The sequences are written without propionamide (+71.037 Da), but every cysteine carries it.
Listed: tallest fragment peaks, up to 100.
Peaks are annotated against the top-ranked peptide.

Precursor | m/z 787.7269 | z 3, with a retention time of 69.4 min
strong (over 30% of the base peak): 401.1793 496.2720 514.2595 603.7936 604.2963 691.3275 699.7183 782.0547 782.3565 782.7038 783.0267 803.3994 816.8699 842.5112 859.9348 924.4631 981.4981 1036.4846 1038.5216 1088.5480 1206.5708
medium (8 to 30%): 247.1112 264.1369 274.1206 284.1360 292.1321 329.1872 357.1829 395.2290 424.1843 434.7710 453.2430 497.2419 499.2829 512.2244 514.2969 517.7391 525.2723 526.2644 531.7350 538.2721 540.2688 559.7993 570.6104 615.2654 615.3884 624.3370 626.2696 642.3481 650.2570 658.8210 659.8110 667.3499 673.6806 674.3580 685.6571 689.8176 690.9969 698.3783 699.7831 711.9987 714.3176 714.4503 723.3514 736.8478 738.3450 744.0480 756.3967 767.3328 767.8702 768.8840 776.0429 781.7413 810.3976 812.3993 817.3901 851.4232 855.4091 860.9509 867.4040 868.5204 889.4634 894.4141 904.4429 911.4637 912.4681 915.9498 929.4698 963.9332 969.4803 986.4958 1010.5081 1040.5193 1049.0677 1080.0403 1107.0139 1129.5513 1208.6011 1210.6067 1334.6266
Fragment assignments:
ion	m/z
y3	395.2290
b4	401.1793
b5-NH3	497.2419
b5	514.2595
y8-H2O++	517.7391
y4	526.2644
y10++	603.7936
b6-NH3	626.2696
y11-H2O++	658.8210
b7	756.3967
y13++	767.8702
parent-NH3+++	782.0547
y14++	803.3994
y6	810.3976
y15-NH3++	851.4232
y15++	859.9348
b9-NH3	911.4637
b9-NH3 iso1	912.4681
y16-NH3++	915.9498
y16++	924.4631
b10-NH3	1010.5081
y19-NH3++	1080.0403
y19++	1088.5480
y10	1206.5708
y11	1334.6266
Leading candidate: NATNIELATVQPGQNFHMFTK
Posterior probability: 0.99
Also possible: none close
Molecular formula: C104H161N29O32S
Mass error: +0.2 ppm
Explained intensity: 31%
Backbone bonds with an ion: 11 of 20
Protein's organism: Homo sapiens
Residues the ladder does not order: N1-A2, T3-N4, T9-V10, P12-N15, F16-H17, F19-K21

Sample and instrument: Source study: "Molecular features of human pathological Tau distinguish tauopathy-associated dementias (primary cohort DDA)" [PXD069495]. Source organism: Homo sapiens. Sample conditions: material: cerebral cortex; clinical group: chronic traumatic encephalopathy; extract: sarkosyl-insoluble fraction. The protease used was trypsin. Measured on timsTOF Pro.